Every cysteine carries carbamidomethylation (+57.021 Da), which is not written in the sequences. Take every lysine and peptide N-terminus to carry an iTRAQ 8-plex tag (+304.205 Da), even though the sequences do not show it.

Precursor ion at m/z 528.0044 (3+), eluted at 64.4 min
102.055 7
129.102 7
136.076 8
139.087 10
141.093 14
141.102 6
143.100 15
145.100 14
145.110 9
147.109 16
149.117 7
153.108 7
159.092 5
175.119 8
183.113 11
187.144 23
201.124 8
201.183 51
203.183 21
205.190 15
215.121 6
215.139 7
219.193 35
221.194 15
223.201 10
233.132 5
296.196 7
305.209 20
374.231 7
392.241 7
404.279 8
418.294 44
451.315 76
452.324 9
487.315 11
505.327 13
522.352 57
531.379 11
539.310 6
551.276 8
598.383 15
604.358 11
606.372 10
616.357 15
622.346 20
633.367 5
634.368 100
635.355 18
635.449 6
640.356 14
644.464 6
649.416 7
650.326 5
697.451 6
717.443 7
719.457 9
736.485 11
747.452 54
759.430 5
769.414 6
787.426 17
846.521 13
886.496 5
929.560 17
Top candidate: LSEIVTLAK 99%
Modified residues: only the fixed ones; Molecular formula: C58[13C]14H128N16[15N]2O20; Error: -3.1 ppm; Share of listed intensity explained: 50%; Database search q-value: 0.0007; Order not shown by the fragments: T6-L7
Peak annotations: immonium E at 102.055, int(VT-H2O) at 183.113, int(TL-CO) at 187.144, int(VT) at 201.124, int(TL) at 215.139, tag ion at 305.209, b(1) at 418.294, y(1) at 451.315, b(2)-H2O at 487.315, b(2) at 505.327, y(2) at 522.352, a(3) at 606.372, b(3)-H2O at 616.357, b(3) at 634.368, y(4)-NH3 at 719.457, y(4) at 736.485, b(4) at 747.452, b(5) at 846.521, b(6)-H2O at 929.560

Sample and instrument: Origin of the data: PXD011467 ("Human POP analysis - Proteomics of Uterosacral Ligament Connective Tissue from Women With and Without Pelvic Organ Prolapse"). Sample origin: Homo sapiens. Sample details: material: uterosacral ligament connective tissue. Proteolytic enzyme: trypsin. These spectra were measured on Q Exactive.